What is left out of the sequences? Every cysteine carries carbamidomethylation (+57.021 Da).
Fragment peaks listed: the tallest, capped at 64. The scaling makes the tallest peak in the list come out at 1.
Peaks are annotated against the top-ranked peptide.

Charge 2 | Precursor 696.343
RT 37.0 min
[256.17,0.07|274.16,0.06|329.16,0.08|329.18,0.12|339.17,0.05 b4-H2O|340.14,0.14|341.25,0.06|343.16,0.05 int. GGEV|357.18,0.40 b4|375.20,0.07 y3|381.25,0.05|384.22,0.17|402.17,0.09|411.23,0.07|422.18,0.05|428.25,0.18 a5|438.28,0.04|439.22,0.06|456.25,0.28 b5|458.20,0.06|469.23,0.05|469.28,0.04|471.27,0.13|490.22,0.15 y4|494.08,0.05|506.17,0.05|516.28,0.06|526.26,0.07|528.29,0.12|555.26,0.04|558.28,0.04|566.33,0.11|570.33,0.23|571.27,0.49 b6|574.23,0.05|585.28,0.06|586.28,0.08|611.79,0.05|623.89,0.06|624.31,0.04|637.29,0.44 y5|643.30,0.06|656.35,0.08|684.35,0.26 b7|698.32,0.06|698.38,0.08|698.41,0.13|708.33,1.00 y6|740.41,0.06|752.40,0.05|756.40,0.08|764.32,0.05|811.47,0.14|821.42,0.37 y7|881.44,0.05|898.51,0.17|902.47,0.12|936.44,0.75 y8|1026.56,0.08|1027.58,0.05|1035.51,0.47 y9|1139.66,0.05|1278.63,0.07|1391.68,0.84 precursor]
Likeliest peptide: LGGEVDIAFDEAR (confident)
Mods: none; Chemical formula: C60H94N16O22; Share of listed intensity explained: 60%; Backbone bonds with an ion: 7 of 12; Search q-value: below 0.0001; Source protein: L-serine dehydratase (CCNA_03206, A0A0H3CB11); Protein's organism: Caulobacter vibrioides; Residues the ladder does not order: L1-E4, E11-R13

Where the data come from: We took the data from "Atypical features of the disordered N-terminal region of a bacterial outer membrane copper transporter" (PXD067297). Origin (species): Caulobacter vibrioides NA1000. Experimental condition: strain: NA1000; medium: PYE. For digestion, trypsin was used. Measurements were performed with timsTOF Pro as the instrument.